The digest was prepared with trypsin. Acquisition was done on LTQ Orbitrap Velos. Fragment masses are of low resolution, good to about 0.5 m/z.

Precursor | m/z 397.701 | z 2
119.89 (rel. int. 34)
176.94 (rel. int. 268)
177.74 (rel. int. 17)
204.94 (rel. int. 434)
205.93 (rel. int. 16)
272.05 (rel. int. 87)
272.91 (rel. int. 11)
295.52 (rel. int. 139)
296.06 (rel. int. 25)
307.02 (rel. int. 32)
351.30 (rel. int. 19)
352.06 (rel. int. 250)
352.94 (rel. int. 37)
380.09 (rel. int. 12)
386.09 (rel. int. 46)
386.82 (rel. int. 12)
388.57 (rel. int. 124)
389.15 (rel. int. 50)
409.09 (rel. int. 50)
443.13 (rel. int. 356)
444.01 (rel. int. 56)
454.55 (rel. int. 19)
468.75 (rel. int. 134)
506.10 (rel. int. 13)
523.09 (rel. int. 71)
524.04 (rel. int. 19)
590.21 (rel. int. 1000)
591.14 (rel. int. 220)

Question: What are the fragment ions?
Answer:
  272.05 y2+ +PR
  386.09 y3+ +N
  443.13 y4+ +G
  590.21 y5+ +F
  295.52 y5++
  204.94 b2+ +GF
  352.06 b3+ +F
  409.09 b4+ +G
  523.09 b5+ +N
  176.94 a2+
  388.57 precursor-H2O++
  119.89 immonium F
  352.94 b3+ iso1
  444.01 y4+ iso1
  524.04 b5+ iso1
  591.14 y5+ iso1

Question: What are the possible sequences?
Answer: GFFGNPR [98%]